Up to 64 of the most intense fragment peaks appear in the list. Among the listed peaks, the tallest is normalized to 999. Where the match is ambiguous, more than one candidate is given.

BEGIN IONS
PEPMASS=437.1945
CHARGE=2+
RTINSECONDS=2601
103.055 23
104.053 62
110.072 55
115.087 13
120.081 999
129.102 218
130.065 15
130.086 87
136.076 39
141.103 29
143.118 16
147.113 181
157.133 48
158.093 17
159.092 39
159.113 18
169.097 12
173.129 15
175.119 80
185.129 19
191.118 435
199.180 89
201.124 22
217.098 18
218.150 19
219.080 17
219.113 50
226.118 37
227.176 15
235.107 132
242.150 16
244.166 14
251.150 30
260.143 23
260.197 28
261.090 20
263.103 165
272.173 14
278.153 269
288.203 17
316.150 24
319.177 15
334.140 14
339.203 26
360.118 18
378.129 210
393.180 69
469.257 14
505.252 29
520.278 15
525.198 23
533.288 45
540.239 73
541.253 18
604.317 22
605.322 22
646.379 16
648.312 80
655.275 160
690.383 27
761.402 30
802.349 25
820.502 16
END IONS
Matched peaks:
mz,ion
147.113,y1
278.153,y2
393.180,y3
655.275,y5
802.349,y6
219.113,b2
334.140,b3
129.102,y1-H2O
130.086,y1-NH3
260.143,y2-H2O
191.118,a2
235.107,internal FD-CO
263.103,internal FD
378.129,internal DFD
525.198,internal FDFD
104.053,Imm-M
120.081,Imm-F
Sequence: AFDFDMK, very strong, 99%
Molecular formula: C40H56N8O12S
Matched intensity: 71%
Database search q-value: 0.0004
Taxon: Drosophila melanogaster

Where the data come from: Species sampled: Drosophila melanogaster. Sample conditions: strain: w1118; material: ovary; genotype: wild type (control); time: 3-5 days old; treatment: Nxf3 immunoprecipitation; extract: anti-Nxf3 immunoprecipitate, on-bead trypsin digest. The proteins underwent trypsin digestion. Fragment spectra were generated by HCD and measured on Q Exactive HF.